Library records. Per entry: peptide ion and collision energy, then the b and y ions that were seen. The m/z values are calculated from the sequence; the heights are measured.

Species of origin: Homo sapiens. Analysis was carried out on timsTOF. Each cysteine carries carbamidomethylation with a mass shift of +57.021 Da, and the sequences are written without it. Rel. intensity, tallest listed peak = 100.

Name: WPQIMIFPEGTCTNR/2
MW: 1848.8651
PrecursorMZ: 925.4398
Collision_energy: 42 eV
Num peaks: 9
284.139 100 b2+
412.198 40 b3+
525.282 46 b4+
708.309 62 y6+
769.407 16 b6+
934.405 26 y8+
1081.473 7 y9+
1194.557 34 y10+
1325.598 19 y11+

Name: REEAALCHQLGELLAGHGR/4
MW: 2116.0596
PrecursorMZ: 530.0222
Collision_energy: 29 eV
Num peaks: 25
249.133 33 y5++
286.151 18 b2+
369.199 11 y3+
415.194 15 b3+
426.221 12 y4+
455.249 26 y9++
484.224 7 b8++
486.231 14 b4+
497.258 100 y5+
548.254 48 b9++
557.268 19 b5+
604.796 13 b10++
610.342 13 y6+
633.306 26 b11++
644.349 15 y12++
670.352 35 b6+
697.828 12 b12++
723.426 10 y7+
724.365 26 y13++
754.370 11 b13++
810.912 18 b14++
830.383 11 b7+
846.430 19 b15++
909.490 12 y9+
967.441 5 b8+

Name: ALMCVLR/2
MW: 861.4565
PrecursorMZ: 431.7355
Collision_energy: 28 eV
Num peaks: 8
185.128 81 b2+
288.203 56 y2+
387.271 61 y3+
547.302 99 y4+
575.268 100 b5+
678.343 69 y5+
688.352 40 b6+
791.427 10 y6+

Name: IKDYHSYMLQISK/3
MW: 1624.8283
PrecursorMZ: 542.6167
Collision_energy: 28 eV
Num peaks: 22
234.145 23 y2+
242.186 31 b2+
329.171 38 b5++
347.229 31 y3+
475.287 29 y4+
520.277 59 b4+
553.787 36 y9++
576.281 37 b9++
588.372 31 y5+
635.318 57 y10++
640.311 32 b10++
657.336 38 b5+
692.832 41 y11++
719.412 33 y6+
740.369 32 b12++
756.879 100 y12++
882.475 25 y7+
907.431 37 b7+
969.507 12 y8+
1038.471 9 b8+
1151.555 11 b9+
1279.614 23 b10+

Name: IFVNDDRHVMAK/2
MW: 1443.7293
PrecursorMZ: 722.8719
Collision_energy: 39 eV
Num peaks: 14
349.190 100 y3+
360.228 28 b3+
589.298 50 b5+
704.325 69 b6+
741.419 58 y6+
856.446 49 y7+
860.426 20 b7+
971.473 54 y8+
997.485 37 b8+
1085.516 17 y9+
1096.553 10 b9+
1184.584 37 y10+
1227.594 38 b10+
1298.631 44 b11+

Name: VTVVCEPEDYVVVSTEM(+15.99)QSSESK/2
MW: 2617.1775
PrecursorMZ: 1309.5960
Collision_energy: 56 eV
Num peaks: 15
399.260 74 b4+
537.251 12 y5+
559.291 75 b5+
665.310 53 y6+
688.333 96 b6+
785.386 61 b7+
812.345 57 y7+
1029.456 56 b9+
1042.436 26 y9+
1129.468 100 y10+
1192.519 48 b10+
1228.536 60 y11+
1291.588 30 b11+
1327.605 13 y12+
1390.656 49 b12+

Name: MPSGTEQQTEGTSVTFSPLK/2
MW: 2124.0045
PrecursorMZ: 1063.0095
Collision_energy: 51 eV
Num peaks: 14
316.133 38 b3+
357.250 29 y3+
373.154 62 b4+
444.282 42 y4+
474.202 53 b5+
591.350 46 y5+
603.244 59 b6+
692.398 24 y6+
731.303 48 b7+
859.361 30 b8+
878.498 54 y8+
960.409 61 b9+
979.546 100 y9+
1036.567 41 y10+

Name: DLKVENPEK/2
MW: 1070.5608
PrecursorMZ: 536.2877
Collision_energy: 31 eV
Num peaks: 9
357.213 100 b3+
373.208 52 y3+
456.282 59 b4+
487.251 78 y4+
616.294 100 y5+
699.367 71 b6+
715.362 76 y6+
843.457 49 y7+
925.463 60 b8+

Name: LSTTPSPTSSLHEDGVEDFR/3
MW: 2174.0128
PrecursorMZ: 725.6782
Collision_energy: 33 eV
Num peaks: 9
322.187 23 y2+
722.347 62 y6+
794.866 71 y14++
886.908 96 y16++
937.432 97 y17++
959.468 20 b10+
1031.472 100 y19++
1103.475 38 y9+
1390.623 41 y12+

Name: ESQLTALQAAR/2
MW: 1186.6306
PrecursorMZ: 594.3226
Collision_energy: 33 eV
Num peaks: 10
317.193 56 y3+
345.140 63 b3+
445.252 42 y4+
558.336 60 y5+
629.373 61 y6+
630.309 47 b6+
730.421 100 y7+
843.505 28 y8+
871.452 51 b8+
971.563 19 y9+

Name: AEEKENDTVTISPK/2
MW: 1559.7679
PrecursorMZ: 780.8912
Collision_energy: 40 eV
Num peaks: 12
330.130 41 b3+
331.198 39 y3+
444.282 100 y4+
458.225 37 b4+
545.329 42 y5+
587.267 12 b5+
745.445 8 y7+
816.337 29 b7+
860.472 30 y8+
974.515 37 y9+
1016.453 28 b9+
1103.558 42 y10+

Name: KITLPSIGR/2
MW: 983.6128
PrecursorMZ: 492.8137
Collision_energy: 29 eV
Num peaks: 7
343.234 38 b3+
432.257 22 y4+
456.318 22 b4+
529.309 100 y5+
642.393 31 y6+
743.441 56 y7+
856.525 36 y8+